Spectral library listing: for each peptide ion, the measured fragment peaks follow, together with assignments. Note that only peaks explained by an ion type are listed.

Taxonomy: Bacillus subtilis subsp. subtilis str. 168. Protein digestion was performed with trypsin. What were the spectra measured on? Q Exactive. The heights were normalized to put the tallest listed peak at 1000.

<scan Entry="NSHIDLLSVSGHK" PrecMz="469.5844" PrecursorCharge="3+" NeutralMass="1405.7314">
<mass>110.072 129.102 130.087 147.113 159.113 167.093 173.128 187.108 195.088 201.123 225.098 266.161 282.119 284.173 321.133 339.140 341.191 366.177 410.213 428.225 452.226 527.294 549.237 550.221 567.253 596.315 614.325 652.340 662.321 680.336</mass>
<I>842 401 99 217 430 66 69 87 138 58 58 171 217 235 56 233 123 138 92 875 77 296 65 107 795 67 1000 101 97 619</I>
<ann>"immonium H" "y1-H2O" "y1-NH3" "y1" "internal SV-CO" "internal GH-CO" "internal LS-CO" "internal SV" "internal GH" "internal LS" "internal SH" "y2-H2O" "internal SGH" "y2" "b3-H2O" "b3" "y3" "internal HID" "y4-H2O" "y4" "b4" "y5" "b5-H2O" "b5-NH3" "b5" "y6-H2O" "y6" "a6" "b6-H2O" "b6"</ann>
</scan>
Probability: 99%

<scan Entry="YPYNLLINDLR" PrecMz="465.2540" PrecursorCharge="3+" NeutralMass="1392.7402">
<mass>175.119 261.123 288.203 375.169 517.274 630.356</mass>
<I>137 123 1000 185 213 332</I>
<ann>"y1" "b2" "y2" "internal PYN" "y4" "y5"</ann>
</scan>
Probability: 99%